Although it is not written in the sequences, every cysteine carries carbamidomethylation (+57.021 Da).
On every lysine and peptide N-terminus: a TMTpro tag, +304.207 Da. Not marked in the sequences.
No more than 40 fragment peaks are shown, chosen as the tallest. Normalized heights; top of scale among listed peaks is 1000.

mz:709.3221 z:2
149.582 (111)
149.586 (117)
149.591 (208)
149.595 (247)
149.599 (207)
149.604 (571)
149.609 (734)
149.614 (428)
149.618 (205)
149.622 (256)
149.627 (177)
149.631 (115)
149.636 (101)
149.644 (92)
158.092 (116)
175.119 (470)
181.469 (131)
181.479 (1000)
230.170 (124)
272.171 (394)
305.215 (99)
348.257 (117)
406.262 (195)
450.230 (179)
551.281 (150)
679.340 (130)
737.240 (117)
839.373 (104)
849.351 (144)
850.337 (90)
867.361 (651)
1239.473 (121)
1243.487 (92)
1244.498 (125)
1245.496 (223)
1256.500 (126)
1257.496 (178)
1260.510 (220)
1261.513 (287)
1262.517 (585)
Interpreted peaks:
y7 867.361
y1 175.119
y4 450.230
b2 551.281
y7-H2O 849.351
b3 679.340
y1-NH3 158.092
b4 839.373
cleaved tag 305.215
y7-NH3 850.337
First choice: MDQCESSTR - high, 99%
Modified residues: only the fixed ones
Molecular formula: C48[13C]7H93N15[15N]2O22S2
Precursor error: -0.1 ppm
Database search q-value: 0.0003
Precursor neutral mass: 1416.630 Da

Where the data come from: Organisms in this study: Homo sapiens and Mus musculus. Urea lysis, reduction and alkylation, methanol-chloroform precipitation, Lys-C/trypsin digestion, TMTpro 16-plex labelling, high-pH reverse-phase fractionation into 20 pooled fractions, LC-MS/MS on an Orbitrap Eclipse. Experimental condition: run type: fraction series; material: hippocampus; tmt channels: wild type and Crbn knockout mice (4 each); fraction: 4. The digestion used trypsin. MS instrument: Orbitrap Eclipse | fragmentation: HCD.